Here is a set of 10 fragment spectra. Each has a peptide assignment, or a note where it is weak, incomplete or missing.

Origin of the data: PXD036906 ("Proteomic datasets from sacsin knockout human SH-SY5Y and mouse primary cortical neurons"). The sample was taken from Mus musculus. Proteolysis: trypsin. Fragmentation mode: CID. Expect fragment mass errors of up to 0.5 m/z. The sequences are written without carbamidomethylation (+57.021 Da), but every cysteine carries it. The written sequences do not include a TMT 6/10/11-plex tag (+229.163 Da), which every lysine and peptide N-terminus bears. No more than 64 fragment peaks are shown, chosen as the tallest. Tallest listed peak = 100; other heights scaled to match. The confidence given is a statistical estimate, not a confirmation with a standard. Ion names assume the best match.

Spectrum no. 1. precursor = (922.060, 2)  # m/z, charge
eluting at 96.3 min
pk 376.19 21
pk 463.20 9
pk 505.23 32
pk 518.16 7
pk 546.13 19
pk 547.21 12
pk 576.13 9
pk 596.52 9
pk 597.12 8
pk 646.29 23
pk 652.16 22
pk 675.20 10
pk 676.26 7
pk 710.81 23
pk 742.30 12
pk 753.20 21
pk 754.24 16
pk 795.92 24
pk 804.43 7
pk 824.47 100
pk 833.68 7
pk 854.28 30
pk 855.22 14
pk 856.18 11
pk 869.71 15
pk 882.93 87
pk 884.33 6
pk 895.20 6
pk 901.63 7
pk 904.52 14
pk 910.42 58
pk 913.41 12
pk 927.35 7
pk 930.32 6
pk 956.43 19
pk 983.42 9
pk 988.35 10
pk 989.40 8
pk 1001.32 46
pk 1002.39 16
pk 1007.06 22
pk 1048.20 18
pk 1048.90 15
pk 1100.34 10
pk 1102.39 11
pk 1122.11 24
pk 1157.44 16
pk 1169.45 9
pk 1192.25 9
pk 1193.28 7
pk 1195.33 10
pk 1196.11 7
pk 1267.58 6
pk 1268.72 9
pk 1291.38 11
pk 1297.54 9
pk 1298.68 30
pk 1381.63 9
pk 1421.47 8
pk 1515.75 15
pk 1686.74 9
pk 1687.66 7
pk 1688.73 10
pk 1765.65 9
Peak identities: 376.19: y1; 463.20: y2; 804.43: y5; 546.13: b3; 742.30: b5; 1267.58: b10; 518.16: a3
Possible identities:
1. VGCPVLALEVLSK	probable, 90%
Mods: only the fixed ones | Intensity explained: 8% | Order not shown by the fragments: V1-C3, P4-V5, L6-L8, E9-V10

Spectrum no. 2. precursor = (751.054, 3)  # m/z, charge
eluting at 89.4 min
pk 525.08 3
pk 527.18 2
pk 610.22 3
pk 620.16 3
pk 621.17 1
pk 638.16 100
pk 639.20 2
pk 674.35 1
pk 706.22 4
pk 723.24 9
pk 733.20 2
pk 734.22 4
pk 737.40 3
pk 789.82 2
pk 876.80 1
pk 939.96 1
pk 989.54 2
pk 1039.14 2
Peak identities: 674.35: y6; 1039.14: b16^2
Possible identities:
1. ILIACLYEENEDGEVVR	uncertain, 60%

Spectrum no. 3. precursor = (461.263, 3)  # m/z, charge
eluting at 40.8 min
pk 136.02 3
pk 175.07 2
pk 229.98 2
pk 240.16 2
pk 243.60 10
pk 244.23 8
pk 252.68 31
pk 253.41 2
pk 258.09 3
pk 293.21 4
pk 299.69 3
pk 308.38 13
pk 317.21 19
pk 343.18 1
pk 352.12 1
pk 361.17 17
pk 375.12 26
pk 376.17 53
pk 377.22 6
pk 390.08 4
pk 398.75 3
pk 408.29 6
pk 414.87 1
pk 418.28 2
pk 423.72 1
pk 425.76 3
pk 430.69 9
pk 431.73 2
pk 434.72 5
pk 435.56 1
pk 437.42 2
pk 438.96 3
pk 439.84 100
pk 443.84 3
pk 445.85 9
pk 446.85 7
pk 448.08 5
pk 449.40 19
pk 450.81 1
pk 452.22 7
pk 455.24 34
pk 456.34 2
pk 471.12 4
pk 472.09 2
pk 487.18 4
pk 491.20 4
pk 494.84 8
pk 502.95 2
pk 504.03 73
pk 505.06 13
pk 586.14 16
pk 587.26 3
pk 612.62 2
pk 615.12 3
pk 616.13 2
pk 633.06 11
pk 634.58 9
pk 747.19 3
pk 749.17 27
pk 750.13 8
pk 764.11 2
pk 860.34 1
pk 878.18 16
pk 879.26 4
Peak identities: 376.17: y1; 504.03: y2; 252.68: y2^2; 633.06: y3; 317.21: y3^2; 398.75: y4^2; 471.12: b2; 586.14: b3; 749.17: b4; 375.12: b4^2; 878.18: b5; 439.84: b5^2; 487.18: y2-17; 615.12: y3-18; 430.69: b5-18^2; 455.24: precursor-18^3; 136.02: Imm-Y; 377.22: y1 iso1; 505.06: y2 iso1; 587.26: b3 iso1; 750.13: b4 iso1; 879.26: b5 iso1
Possible identities:
1. LQDYEQK	secure, 99%
Mods: only the fixed ones | Intensity explained: 71% | Order not shown by the fragments: L1-Q2

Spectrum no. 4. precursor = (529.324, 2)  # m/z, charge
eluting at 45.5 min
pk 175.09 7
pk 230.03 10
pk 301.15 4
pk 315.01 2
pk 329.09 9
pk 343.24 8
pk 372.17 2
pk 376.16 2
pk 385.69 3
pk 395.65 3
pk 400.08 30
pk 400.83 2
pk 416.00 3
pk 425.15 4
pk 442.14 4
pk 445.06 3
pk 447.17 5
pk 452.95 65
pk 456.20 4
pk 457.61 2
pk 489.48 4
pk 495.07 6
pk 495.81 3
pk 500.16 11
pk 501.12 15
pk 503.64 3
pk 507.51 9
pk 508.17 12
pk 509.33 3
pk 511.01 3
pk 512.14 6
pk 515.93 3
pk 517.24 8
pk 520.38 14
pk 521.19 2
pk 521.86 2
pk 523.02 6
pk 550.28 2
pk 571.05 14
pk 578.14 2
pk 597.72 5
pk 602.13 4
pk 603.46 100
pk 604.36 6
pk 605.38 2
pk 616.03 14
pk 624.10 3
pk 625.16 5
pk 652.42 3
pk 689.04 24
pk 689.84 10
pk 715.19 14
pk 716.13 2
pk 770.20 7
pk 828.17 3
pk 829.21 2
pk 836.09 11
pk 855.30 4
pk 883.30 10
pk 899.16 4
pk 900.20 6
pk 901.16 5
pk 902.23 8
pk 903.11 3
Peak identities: 175.09: y1; 442.14: y4; 602.13: y5; 715.19: y6; 343.24: b1; 456.20: b2; 616.03: b3; 770.20: b5; 883.30: b6; 425.15: y4-17; 315.01: a1; 520.38: precursor-18^2; 716.13: y6 iso1
Possible identities:
1. IICPGLR	probable, 90%
Mods: only the fixed ones | Intensity explained: 17% | Order not shown by the fragments: P4-G5

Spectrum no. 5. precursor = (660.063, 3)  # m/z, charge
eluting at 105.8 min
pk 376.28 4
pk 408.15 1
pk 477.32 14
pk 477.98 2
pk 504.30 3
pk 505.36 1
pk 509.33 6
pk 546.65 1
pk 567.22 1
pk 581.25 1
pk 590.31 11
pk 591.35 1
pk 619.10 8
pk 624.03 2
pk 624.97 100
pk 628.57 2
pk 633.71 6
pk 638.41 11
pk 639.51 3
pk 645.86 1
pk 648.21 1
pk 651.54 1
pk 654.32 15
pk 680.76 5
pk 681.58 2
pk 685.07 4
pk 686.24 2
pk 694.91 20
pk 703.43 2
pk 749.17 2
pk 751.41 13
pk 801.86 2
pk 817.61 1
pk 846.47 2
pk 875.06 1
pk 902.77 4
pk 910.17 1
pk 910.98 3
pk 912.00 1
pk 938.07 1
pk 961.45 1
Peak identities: 376.28: y1; 477.32: y2; 590.31: y3; 703.43: y4; 509.33: b6^2; 638.41: b9^2; 694.91: b10^2; 751.41: b11^2; 801.86: b12^2; 654.32: precursor-18^3; 591.35: y3 iso1
Possible identities:
1. LREFLEGSNLITK	secure, 99%
Mods: only the fixed ones | Intensity explained: 38% | Order not shown by the fragments: L1-E6, G7-N9

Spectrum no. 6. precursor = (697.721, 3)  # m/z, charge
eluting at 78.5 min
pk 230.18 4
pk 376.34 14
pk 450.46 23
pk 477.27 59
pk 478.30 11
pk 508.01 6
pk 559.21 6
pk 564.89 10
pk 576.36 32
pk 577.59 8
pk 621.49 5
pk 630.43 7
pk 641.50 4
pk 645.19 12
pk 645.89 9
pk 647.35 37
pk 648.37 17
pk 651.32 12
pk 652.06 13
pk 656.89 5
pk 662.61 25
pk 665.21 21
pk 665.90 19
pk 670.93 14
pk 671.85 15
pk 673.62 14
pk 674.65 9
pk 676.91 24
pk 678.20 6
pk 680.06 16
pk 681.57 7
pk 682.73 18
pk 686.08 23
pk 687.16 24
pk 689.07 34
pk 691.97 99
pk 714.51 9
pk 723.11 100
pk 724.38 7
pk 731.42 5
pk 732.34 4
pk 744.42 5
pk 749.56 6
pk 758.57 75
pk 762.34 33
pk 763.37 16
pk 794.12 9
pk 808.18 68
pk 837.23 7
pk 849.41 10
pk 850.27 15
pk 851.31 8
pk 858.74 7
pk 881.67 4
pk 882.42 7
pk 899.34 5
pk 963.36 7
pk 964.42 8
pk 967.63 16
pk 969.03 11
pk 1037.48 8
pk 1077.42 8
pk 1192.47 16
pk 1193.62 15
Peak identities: 376.34: y1; 477.27: y2; 576.36: y3; 647.35: y4; 762.34: y5; 899.34: y6; 450.46: y6^2; 508.01: y7^2; 564.89: y8^2; 621.49: y9^2; 731.42: y11^2; 687.16: b5; 850.27: b6; 963.36: b7; 1077.42: b8; 1192.47: b9; 665.21: b10^2; 723.11: b11^2; 758.57: b12^2; 808.18: b13^2; 744.42: y5-18; 849.41: b14-18^2; 691.97: precursor-18^3; 478.30: y2 iso1; 648.37: y4 iso1; 763.37: y5 iso1; 851.31: b6 iso1
Possible identities:
1. VSTIGYLNDHDAVTK	secure, 99%
Mods: only the fixed ones | Intensity explained: 64% | Order not shown by the fragments: V1-I4

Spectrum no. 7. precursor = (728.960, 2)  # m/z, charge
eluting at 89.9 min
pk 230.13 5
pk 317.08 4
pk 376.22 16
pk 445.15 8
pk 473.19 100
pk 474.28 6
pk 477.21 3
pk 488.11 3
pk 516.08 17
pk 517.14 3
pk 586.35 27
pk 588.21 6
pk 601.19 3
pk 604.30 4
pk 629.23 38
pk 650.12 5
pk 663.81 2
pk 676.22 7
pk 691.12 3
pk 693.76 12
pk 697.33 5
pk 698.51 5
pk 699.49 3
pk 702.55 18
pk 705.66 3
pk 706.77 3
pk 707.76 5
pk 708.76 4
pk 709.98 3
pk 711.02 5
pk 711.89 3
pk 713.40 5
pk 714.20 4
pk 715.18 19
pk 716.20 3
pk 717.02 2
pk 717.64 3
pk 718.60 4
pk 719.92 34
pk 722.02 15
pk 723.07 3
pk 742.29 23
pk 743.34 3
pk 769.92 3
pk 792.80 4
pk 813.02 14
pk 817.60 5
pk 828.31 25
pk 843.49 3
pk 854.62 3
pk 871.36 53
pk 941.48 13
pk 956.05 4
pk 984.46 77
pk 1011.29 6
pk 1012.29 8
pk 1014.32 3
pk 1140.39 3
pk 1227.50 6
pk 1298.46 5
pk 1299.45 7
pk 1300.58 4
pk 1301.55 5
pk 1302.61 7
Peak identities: 376.22: y1; 473.19: y2; 586.35: y3; 715.18: y4; 828.31: y5; 941.48: y6; 317.08: b1; 445.15: b2; 516.08: b3; 629.23: b4; 742.29: b5; 871.36: b6; 984.46: b7; 697.33: y4-18; 488.11: a3; 719.92: precursor-18^2; 474.28: y2 iso1; 517.14: b3 iso1; 716.20: y4 iso1; 743.34: b5 iso1
Possible identities:
1. SQAILEIPK	secure, 99%
Mods: only the fixed ones | Intensity explained: 68% | Order not shown by the fragments: none

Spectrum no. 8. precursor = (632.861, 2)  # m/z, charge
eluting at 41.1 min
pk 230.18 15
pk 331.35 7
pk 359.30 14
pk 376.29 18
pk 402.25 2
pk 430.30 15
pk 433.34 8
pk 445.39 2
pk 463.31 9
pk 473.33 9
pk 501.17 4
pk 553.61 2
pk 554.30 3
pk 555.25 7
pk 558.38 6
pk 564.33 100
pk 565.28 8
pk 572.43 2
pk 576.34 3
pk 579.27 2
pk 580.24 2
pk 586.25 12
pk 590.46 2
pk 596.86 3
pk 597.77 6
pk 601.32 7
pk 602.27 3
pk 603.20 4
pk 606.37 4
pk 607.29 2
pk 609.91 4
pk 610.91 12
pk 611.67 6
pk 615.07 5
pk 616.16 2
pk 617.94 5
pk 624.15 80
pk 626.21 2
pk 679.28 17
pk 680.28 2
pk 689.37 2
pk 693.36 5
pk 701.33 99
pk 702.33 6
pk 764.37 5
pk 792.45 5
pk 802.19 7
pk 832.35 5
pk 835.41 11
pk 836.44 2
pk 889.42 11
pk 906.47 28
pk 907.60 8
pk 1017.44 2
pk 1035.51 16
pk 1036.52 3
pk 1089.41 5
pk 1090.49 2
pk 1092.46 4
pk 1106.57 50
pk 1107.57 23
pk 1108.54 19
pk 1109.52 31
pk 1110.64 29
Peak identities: 376.29: y1; 463.31: y2; 564.33: y3; 679.28: y4; 792.45: y5; 906.47: y6; 473.33: b2; 586.25: b3; 701.33: b4; 889.42: b6; 558.38: a3; 359.30: b1 or y1-17; 624.15: precursor-18^2; 565.28: y3 iso1; 680.28: y4 iso1; 702.33: b4 iso1; 907.60: y6 iso1
Possible identities:
1. ENLDTSK	secure, 99%
Mods: only the fixed ones | Intensity explained: 54% | Order not shown by the fragments: none

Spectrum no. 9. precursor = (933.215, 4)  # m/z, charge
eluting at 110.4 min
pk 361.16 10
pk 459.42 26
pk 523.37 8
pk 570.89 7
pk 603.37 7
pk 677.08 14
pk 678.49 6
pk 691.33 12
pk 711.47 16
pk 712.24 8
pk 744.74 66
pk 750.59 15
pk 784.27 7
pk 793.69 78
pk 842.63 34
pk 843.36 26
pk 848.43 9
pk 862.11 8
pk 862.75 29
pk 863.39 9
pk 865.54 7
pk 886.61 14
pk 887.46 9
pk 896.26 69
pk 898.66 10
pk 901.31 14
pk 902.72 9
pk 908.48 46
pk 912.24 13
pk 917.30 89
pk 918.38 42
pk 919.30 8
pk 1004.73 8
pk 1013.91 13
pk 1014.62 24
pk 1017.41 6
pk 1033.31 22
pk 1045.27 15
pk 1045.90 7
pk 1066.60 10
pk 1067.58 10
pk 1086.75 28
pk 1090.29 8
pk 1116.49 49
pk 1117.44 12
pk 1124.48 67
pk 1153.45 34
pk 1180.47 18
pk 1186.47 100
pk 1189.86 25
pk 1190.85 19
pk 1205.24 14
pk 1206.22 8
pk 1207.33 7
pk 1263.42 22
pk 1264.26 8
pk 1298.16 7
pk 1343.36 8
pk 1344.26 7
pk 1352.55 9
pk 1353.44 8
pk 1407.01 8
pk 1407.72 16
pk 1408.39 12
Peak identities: 361.16: y3; 691.33: y6; 917.30: y8; 459.42: y8^2; 1045.27: y9; 523.37: y9^2; 603.37: y10^2; 1352.55: y11; 677.08: y11^2; 750.59: y12^2; 570.89: b7^2; 862.75: b12^2; 1017.41: b15^2; 678.49: b15^3; 1066.60: b16^2; 1116.49: b17^2; 744.74: b17^3; 1189.86: b18^2; 793.69: b18^3; 1263.42: b19^2; 842.63: b19^3; 1343.36: b20^2; 896.26: b20^3; 1407.01: b21^2; 918.38: y8 iso1; 1353.44: y11 iso1
Possible identities:
1. RYPLEDHPEFPLPPDVVFFCQPEGCLSVR	probable, 90%
Mods: only the fixed ones | Intensity explained: 50% | Order not shown by the fragments: R1-H7, P8-L12, P13-D15, P22-E23, G24-L26, S27-R29

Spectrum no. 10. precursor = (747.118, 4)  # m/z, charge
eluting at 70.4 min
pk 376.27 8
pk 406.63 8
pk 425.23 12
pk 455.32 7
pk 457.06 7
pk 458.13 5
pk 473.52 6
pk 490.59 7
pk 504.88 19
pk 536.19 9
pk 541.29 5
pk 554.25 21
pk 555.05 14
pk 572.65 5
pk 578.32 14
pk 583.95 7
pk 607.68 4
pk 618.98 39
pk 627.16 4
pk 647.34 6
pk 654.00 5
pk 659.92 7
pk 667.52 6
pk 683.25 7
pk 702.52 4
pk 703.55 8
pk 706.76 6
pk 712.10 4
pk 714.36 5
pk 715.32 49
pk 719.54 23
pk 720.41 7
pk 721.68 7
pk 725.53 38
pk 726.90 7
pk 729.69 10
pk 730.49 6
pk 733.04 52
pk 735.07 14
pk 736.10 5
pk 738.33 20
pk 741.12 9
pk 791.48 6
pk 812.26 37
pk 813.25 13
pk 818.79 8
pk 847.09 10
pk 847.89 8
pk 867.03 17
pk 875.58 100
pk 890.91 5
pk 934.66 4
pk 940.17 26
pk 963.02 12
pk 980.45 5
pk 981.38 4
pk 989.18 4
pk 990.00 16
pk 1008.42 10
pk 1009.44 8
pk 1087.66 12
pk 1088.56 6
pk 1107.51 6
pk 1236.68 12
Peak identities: 376.27: y1; 536.19: y2; 791.48: y11^2; 875.58: y13^2; 940.17: y14^2; 1087.66: y17^2; 683.25: b4; 812.26: b5; 1008.42: b7; 504.88: b7^2; 1107.51: b8; 554.25: b8^2; 1236.68: b9; 618.98: b9^2 or y8^2; 813.25: b5 iso1; 1009.44: b7 iso1
Possible identities:
1. VEPQEPVVEPATENQESENNCK	secure, 99%
Mods: only the fixed ones | Intensity explained: 40% | Order not shown by the fragments: V1-Q4, P6-V7, P10-A11, T12-N20